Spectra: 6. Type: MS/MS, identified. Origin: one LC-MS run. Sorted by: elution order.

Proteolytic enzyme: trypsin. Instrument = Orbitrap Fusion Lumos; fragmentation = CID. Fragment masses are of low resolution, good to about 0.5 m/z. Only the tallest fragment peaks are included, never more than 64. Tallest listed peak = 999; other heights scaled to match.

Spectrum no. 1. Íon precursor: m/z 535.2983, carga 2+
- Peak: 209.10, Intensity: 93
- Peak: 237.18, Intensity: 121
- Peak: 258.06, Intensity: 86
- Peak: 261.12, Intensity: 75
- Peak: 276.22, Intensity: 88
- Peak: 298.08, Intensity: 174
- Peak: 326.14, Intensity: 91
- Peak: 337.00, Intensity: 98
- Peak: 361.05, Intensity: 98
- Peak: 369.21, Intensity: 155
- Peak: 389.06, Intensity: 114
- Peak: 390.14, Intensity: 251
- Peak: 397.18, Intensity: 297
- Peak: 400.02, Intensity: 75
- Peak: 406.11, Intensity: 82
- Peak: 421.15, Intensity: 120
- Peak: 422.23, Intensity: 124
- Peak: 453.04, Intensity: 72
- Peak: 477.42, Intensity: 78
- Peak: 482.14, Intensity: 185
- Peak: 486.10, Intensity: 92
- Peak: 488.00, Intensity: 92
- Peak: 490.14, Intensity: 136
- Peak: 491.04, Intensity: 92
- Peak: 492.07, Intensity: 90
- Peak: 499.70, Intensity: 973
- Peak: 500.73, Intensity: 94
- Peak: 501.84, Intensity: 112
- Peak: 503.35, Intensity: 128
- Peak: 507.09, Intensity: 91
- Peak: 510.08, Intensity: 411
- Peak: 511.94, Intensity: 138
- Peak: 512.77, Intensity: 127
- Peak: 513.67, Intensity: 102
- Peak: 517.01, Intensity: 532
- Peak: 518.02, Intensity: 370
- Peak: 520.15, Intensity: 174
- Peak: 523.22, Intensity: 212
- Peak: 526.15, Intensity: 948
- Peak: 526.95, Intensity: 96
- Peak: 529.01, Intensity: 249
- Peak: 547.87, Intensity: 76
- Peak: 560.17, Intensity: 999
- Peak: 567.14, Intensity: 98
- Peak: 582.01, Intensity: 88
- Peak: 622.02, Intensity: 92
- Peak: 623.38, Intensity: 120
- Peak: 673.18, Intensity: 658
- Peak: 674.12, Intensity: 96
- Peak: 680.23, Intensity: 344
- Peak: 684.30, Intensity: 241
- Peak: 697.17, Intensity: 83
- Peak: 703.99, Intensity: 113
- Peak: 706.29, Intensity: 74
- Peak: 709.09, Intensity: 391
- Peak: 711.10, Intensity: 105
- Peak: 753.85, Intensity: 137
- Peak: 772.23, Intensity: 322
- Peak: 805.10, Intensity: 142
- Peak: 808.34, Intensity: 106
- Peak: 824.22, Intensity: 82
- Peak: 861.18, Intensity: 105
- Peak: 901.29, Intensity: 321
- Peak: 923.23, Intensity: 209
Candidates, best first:
1) APEVLGINEK | 99%
Mass error: +0.5 ppm | Intensity explained: 51% | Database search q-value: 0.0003 | Measured neutral mass: 1068.582 Da | Order not shown by the fragments: N8-E9
Peak annotations:
b3: 298.08
y6(2+): 337.00
y3: 390.14
b4: 397.18
a5: 482.14
y4-NH3: 486.10
y9(2+): 499.70
b5: 510.08
p-H2O(2+): 526.15
y5: 560.17
b6: 567.14
y6: 673.18
y6 13C: 674.12
b7: 680.23
y7: 772.23
y8: 901.29
b9: 923.23

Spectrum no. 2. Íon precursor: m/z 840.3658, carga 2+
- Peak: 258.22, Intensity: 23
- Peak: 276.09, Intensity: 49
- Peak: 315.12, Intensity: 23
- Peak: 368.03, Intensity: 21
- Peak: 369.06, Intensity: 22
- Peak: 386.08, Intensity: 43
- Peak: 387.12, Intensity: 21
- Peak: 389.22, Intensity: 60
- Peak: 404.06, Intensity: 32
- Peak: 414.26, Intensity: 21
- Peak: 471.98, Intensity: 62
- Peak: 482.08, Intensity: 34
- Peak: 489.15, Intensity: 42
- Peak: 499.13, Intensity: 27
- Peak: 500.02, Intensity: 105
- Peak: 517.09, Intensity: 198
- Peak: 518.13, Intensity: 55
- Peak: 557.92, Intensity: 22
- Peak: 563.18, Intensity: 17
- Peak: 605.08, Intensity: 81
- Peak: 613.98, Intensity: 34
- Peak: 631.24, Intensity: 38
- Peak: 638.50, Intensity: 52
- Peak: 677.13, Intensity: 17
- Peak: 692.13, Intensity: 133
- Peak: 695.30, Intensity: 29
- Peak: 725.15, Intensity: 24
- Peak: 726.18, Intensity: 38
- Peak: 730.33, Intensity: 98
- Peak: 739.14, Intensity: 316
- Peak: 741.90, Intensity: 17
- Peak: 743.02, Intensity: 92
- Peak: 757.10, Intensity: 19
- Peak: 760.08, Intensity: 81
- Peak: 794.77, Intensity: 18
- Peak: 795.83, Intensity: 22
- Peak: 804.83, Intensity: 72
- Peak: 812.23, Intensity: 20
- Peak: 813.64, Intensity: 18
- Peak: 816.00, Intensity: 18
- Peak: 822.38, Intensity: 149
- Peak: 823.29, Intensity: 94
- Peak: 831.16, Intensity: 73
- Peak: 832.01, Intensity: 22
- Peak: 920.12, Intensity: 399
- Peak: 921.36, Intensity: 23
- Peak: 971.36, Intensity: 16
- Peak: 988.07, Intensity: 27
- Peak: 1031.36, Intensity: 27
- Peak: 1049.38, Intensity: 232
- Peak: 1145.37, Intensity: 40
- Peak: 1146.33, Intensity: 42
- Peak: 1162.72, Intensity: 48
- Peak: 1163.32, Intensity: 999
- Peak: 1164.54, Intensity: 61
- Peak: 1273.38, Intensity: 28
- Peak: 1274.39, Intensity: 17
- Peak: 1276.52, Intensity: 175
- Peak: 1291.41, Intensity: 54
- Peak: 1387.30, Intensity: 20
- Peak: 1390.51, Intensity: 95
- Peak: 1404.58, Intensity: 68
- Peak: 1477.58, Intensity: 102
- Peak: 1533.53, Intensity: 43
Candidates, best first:
1) AMSNINEC(+125.05)SSEIEK | 99%
Mass error: -0.5 ppm | Intensity explained: 78% | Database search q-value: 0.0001 | Measured neutral mass: 1678.717 Da | Order not shown by the fragments: S10-E11
Peak annotations:
y2: 276.09
b4-H2O: 386.08
y3: 389.22
b4: 404.06
a5: 489.15
b5-H2O: 499.13
b5-NH3: 500.02
b5: 517.09
y5: 605.08
b6-NH3: 613.98
b6: 631.24
y6: 692.13
y12-H2O(2+): 730.33
y12(2+): 739.14
b7-NH3: 743.02
b7: 760.08
y13(2+): 804.83
p-H2O(2+): 831.16
y7: 920.12
b8: 988.07
y8-H2O: 1031.36
y8: 1049.38
y9-NH3: 1146.33
y9: 1163.32
b11-H2O: 1273.38
y10: 1276.52
b11: 1291.41
y11: 1390.51
b12: 1404.58
y12: 1477.58
b13: 1533.53

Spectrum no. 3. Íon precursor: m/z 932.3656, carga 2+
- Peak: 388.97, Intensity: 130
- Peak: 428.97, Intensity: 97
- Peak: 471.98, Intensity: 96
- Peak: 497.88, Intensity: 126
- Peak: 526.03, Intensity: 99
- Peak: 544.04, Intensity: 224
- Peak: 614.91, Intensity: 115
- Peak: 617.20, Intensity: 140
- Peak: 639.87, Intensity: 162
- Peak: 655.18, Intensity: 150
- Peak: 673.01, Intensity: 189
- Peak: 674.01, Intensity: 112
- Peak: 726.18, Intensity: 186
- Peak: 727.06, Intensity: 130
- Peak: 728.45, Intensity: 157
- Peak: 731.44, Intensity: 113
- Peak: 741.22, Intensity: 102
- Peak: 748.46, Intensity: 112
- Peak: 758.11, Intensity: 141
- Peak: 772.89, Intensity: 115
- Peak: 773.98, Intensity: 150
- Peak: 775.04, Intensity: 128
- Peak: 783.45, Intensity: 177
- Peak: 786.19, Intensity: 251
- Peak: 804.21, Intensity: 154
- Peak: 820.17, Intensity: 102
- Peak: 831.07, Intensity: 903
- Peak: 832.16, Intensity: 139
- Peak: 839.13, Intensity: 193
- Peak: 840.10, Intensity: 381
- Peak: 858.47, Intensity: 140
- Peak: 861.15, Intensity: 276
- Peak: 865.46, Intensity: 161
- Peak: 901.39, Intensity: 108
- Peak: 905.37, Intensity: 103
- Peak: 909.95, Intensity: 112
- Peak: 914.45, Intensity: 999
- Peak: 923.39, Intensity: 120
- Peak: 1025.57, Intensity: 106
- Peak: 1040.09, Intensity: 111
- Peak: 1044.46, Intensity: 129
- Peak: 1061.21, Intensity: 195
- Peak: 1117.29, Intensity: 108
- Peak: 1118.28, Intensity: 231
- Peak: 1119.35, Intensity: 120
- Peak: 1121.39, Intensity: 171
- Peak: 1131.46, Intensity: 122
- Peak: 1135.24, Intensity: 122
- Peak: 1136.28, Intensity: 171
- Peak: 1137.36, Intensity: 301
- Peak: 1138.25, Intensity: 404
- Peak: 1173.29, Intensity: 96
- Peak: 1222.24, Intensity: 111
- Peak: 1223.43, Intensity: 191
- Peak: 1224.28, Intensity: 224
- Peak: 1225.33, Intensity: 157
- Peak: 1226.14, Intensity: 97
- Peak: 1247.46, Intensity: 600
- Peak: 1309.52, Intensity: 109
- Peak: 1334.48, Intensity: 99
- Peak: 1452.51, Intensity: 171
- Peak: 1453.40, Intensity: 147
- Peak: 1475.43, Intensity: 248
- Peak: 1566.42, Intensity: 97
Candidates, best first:
1) AMWC(+125.05)GEEAC(+125.05)EDEIK | 99%
Mass error: +0.3 ppm | Intensity explained: 22% | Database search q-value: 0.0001 | Measured neutral mass: 1862.717 Da | Order not shown by the fragments: A1-M2, W3-C4, G5-E6, E7-A8, C9-K14
Peak annotations:
b3 or y3: 388.97
b4: 617.20
y12(2+): 831.07
y6: 861.15
p-H2O(2+): 923.39
y8: 1061.21
y10: 1247.46
y11 or b11: 1475.43

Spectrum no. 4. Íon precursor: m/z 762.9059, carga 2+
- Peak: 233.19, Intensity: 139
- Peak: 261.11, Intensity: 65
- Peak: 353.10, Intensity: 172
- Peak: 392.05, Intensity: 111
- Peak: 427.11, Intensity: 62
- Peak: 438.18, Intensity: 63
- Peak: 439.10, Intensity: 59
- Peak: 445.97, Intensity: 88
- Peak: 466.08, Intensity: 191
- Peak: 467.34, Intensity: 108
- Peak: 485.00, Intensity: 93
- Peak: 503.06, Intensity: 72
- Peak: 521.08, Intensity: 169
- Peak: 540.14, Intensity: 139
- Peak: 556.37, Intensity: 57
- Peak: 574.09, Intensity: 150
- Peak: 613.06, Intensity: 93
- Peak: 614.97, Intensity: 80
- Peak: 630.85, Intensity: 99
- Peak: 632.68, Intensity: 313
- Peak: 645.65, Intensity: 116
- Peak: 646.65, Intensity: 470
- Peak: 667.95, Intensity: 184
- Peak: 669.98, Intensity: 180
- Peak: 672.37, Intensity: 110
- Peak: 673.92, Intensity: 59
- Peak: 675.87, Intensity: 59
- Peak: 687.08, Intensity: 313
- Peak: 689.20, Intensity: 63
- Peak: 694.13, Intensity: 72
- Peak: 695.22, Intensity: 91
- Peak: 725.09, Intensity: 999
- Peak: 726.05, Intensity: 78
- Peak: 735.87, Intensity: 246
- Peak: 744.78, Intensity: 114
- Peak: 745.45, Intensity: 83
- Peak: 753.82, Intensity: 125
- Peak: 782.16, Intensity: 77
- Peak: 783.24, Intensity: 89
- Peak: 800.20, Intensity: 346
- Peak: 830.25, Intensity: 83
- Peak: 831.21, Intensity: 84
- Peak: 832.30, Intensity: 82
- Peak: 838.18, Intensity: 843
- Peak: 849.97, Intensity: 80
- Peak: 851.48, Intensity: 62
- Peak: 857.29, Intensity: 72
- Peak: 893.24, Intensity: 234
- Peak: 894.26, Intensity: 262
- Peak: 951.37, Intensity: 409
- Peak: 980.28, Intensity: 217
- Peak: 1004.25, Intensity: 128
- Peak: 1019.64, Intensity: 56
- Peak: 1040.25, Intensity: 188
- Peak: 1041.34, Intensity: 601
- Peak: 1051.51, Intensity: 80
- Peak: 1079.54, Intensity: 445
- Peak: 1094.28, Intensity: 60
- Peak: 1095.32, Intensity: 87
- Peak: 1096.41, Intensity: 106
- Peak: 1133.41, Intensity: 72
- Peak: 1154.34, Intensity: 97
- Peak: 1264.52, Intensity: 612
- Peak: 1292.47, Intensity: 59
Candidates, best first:
1) FIGQQILGFETSGK | 99%
Mass error: -0.8 ppm | Intensity explained: 55% | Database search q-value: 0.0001 | Measured neutral mass: 1523.797 Da | Order not shown by the fragments: G3-Q4, T11-K14
Peak annotations:
b2: 261.11
y4: 392.05
b4: 445.97
y5-H2O: 503.06
y5: 521.08
y10(2+): 540.14
b5: 574.09
y12(2+): 632.68
y6: 667.95
b6-NH3: 669.98
b6: 687.08
y13(2+): 689.20
y7: 725.09
y7 13C: 726.05
p-H2O(2+): 753.82
b7-H2O: 782.16
b7-NH3: 783.24
b7: 800.20
y8: 838.18
b8: 857.29
y9: 951.37
b9: 1004.25
y10: 1079.54
b10: 1133.41
y12: 1264.52

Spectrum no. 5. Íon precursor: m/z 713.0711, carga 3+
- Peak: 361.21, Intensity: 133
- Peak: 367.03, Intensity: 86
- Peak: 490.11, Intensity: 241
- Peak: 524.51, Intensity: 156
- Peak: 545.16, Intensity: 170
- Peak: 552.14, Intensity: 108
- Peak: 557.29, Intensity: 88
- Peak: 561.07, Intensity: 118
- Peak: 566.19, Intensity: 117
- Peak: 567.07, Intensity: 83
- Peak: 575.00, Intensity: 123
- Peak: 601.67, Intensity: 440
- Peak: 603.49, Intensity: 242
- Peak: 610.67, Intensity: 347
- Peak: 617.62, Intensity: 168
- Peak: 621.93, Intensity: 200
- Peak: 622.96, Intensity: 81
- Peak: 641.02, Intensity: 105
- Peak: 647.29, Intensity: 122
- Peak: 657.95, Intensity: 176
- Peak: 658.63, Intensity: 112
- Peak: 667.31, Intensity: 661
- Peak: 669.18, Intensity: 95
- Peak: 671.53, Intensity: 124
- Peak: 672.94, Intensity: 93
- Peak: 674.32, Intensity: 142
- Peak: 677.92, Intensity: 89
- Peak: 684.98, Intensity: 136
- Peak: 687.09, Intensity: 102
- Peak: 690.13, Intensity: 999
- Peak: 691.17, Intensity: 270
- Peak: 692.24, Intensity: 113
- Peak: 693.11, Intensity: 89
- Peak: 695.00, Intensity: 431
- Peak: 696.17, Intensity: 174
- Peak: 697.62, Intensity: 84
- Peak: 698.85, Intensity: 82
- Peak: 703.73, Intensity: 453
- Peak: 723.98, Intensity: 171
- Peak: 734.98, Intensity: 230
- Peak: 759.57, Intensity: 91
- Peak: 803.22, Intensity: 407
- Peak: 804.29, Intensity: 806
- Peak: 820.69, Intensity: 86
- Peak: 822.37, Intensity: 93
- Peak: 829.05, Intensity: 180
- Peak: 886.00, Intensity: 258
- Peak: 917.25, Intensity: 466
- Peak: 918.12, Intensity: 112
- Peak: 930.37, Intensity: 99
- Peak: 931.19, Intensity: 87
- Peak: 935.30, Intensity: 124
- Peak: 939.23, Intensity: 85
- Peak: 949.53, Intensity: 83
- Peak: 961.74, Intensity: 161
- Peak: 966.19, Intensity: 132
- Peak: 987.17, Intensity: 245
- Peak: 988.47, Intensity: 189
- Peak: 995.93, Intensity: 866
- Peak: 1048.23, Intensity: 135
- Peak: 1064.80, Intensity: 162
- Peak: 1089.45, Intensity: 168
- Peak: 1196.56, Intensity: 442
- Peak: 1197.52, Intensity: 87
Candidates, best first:
1) IEVHNSIGVVTALNPIIGYK | 99%
Mass error: -1.3 ppm | Intensity explained: 46% | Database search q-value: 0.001 | Measured neutral mass: 2136.191 Da | Order not shown by the fragments: I1-I7, G8-V10, P15-I17, G18-Y19
Peak annotations:
y3: 367.03
b10(2+): 524.51
y10(2+): 545.16
b12-H2O(2+): 601.67
b12(2+): 610.67
b13(2+): 667.31
y13(2+): 672.94
y6: 690.13
y6 13C: 691.17
y7: 804.29
b17(2+): 886.00
y8: 917.25
y8 13C: 918.12
y9: 988.47
b19(2+): 995.93
b10: 1048.23
y10: 1089.45

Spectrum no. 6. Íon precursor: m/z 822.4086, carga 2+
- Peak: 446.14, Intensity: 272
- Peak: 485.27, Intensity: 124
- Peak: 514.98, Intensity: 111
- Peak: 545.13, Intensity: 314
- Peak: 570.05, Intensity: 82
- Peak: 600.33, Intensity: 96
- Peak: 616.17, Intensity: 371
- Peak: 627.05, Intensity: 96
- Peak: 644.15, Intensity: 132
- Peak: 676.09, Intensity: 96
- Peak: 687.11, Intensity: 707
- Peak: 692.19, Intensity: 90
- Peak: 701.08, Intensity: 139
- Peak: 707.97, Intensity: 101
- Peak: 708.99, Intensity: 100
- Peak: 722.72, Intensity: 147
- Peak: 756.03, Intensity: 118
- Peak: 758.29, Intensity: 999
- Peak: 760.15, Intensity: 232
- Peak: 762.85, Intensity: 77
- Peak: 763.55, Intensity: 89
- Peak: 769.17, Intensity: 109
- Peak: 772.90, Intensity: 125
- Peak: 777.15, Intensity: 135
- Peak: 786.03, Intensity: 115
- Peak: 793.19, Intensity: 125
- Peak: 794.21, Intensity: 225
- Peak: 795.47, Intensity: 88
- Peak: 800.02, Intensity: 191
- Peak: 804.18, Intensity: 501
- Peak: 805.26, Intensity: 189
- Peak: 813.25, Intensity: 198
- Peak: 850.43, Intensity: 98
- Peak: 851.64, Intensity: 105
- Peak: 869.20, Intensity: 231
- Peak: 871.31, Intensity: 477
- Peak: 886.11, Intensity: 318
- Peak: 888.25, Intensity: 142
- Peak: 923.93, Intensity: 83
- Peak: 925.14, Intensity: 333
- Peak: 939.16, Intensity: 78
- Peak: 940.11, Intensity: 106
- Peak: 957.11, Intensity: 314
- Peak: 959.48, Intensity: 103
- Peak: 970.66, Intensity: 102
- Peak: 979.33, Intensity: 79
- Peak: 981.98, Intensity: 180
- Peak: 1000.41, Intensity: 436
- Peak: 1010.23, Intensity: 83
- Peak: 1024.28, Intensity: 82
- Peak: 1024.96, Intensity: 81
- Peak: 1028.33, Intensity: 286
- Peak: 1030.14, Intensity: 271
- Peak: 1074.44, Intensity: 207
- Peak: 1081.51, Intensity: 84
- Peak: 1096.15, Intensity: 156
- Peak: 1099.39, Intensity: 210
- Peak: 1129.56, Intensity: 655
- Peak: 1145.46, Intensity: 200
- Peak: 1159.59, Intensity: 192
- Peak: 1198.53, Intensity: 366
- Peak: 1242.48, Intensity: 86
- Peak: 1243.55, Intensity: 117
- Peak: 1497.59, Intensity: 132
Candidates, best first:
1) DGNDLEEIAAAVEVAK | 99%
Mass error: -1.4 ppm | Intensity explained: 55% | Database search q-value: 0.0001 | Measured neutral mass: 1642.803 Da | Order not shown by the fragments: D1-D4, E13-A15
Peak annotations:
y4: 446.14
b5: 514.98
y5: 545.13
y6: 616.17
b6-NH3: 627.05
b6: 644.15
y7: 687.11
b7-NH3: 756.03
y8: 758.29
b7: 772.90
p-H2O(2+): 813.25
b8-NH3: 869.20
y9: 871.31
b8: 886.11
b9-H2O: 939.16
b9: 957.11
y10: 1000.41
b10-H2O: 1010.23
b10: 1028.33
b11: 1099.39
y11: 1129.56
b12: 1198.53
y12: 1242.48
b15: 1497.59